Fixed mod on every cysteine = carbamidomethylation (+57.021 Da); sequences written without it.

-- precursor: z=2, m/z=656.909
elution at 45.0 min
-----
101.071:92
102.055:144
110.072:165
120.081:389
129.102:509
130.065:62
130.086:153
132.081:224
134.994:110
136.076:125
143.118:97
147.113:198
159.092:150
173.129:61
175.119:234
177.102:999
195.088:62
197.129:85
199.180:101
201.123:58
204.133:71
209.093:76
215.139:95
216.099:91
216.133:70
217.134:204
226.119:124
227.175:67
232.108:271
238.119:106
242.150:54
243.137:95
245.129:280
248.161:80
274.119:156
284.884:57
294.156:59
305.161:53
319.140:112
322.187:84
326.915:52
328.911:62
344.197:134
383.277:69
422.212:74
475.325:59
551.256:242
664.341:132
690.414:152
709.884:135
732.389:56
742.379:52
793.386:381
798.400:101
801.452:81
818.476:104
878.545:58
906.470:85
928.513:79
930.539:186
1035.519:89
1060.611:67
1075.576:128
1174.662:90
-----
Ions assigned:
- immonium F, 120.081
- y1+, 175.119
- y8+, 930.539
- immonium E, 102.055
- a2+, 199.180
- y2+, 322.187
- b3+, 383.277
- b2+, 227.175
- b8+, 878.545
- y2-NH3+, 305.161
Peptide call: ILRPEGIVIFR
Confidence in the match: fairly high
PTMs: none
Elemental formula: C62H105N17O14
Bonds covered: 5 of 10
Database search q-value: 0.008
Species: Arabidopsis thaliana
Order not shown by the fragments: P4-V8
Likely also present: HGVQELEIELQSQLSKK, charge 3, m/z 656.03; its peaks: y1+ 147.113, b2+ 195.088, b3+ 294.156, b4+ 422.212, y4+ 475.325, b5+ 551.256, b6+ 664.341, y6+ 690.414, b7+ 793.386, y7+ 818.476, b8+ 906.470

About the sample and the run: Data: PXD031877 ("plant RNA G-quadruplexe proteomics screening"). Species sampled: Arabidopsis thaliana. Proteomics screen to find RNA G-quadruplex (rG4) binding proteins in Arabidopsis thaliana. Biotinylated rG4 bait or single-stranded RNA (for comparison) was used to pull down proteins from seedling lysate, with two biological repeats per bait. Recorded for this sample: material: 7-day-old seedling lysate. Digestion enzyme: trypsin. Instrument: Q Exactive HF-X.